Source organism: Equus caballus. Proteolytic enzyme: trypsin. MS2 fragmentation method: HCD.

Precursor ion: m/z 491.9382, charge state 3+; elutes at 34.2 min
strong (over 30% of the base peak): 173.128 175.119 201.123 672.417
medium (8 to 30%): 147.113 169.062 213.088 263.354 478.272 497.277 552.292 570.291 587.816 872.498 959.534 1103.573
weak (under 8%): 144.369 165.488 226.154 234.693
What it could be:
* TVVAGSSEAAQKAVR (confidence 99%)
Modified residues: none; Chemical formula: C61H108N20O22; Theoretical neutral mass: 1472.7947 Da; Precursor mass error: -1.3 ppm; Bonds covered: 7 of 14; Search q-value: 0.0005; Taxon: Equus caballus; Stretches of unproven order: T1-V2, G5-S6, E8-A9, A10-V14
Peak annotations: a2 173.128 | y1 175.119 | b2 201.123 | b6-H2O 497.277 | y11²⁺ 552.292 | y12²⁺ 587.816 | y6 672.417 | y8 872.498 | y9 959.534 | y11 1103.573